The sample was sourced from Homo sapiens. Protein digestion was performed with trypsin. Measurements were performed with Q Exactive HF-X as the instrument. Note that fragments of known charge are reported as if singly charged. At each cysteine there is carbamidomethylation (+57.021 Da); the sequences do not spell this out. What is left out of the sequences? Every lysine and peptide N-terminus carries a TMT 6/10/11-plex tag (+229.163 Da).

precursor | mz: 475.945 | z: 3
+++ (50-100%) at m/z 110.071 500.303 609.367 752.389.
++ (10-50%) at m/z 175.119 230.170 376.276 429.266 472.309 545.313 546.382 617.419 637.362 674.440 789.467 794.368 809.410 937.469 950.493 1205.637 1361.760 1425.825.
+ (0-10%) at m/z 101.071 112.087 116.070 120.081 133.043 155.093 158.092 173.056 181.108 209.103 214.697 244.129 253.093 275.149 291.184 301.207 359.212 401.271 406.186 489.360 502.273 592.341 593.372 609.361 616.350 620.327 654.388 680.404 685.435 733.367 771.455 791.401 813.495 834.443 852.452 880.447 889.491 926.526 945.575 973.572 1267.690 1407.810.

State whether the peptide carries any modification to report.
No modifications to list.

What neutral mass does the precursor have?
1424.813 Da, which is the difference m/z − 1.00728 multiplied by 3.

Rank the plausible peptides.
AQAHDGAGLK, 0.99

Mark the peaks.
110.071 -> imm(H), 500.303 -> b(3), 752.389 -> b(5), 609.367 -> a(4), 429.266 -> b(2), 809.410 -> b(6), 376.276 -> y(1), 546.382 -> y(3), 674.440 -> y(5), 230.170 -> whole tag, 637.362 -> b(4), 472.309 -> a(3), 789.467 -> y(6), 617.419 -> y(4), 937.469 -> b(8), 1425.825 -> parent, 489.360 -> y(2), 301.207 -> b(1), 253.093 -> internal HD, 880.447 -> b(7), 852.452 -> a(7), 926.526 -> y(7), 181.108 -> internal AH-28, 101.071 -> imm(Q), 401.271 -> a(2), 173.056 -> internal DG, 791.401 -> b(6)-18, 209.103 -> internal AH, 771.455 -> y(6)-18

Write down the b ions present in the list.
b1, b2, b3, b4, b5, b6, b7 and b8.

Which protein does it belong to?
Pleckstrin homology domain-containing family M member 1 (PLEKHM1, Q9Y4G2), residues 418 to 427.